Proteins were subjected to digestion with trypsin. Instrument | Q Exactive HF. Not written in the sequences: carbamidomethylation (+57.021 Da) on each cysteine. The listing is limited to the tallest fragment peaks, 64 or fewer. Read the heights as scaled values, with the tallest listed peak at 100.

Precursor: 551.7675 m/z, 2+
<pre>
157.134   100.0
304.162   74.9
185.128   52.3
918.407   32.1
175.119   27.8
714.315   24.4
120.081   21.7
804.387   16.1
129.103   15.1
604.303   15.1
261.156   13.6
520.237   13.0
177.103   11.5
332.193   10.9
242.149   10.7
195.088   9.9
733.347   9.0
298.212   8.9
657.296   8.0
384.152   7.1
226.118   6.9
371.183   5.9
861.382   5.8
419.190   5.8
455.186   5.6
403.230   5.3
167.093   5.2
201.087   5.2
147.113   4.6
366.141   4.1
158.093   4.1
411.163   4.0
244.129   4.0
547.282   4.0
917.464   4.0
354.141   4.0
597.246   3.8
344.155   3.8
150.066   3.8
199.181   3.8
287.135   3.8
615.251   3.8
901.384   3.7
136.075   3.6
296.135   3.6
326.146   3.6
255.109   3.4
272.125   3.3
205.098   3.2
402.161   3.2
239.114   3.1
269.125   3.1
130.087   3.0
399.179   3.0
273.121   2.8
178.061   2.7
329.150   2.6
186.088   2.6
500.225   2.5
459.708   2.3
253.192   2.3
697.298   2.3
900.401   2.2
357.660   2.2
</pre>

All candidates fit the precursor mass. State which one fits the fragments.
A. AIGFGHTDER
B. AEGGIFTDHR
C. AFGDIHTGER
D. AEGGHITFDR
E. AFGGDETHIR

Option A. How many b and y ions does each candidate match? 13 for A, 2 for B, 2 for C, 2 for D and 1 for E.

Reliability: 0.99
Ions assigned: a2 (157.134), y2 (304.162), b2 (185.128), y8 (918.407), y1 (175.119), y6 (714.315), imm. F (120.081), y4 (520.237), GF-CO internal (177.103), b3 (242.149), GH internal (195.088), y5 (657.296), y7 (861.382), y3 (419.190), GH-CO internal (167.093), y1-NH3 (158.093), GHTD internal (411.163), HTD internal (354.141), y2-NH3 (287.135), y8-NH3 (901.384), GHT internal (296.135), GF internal (205.098), y3-NH3 (402.161), HT internal (239.114), GFGH internal (399.179), y5 2+ (329.150), y8 2+ (459.708), y6-NH3 (697.298), y8-H2O (900.401), y6 2+ (357.660)
Further peaks fit a co-eluting peptide: ALIAEGGSAANK, charge 2, m/z 551.30; its peaks: y1 (147.113), y2 (261.156), b3 (298.212), y3 (332.193), y4 (403.230), y6 (547.282), y7 (604.303), y8 (733.347), y9 (804.387), y10 (917.464)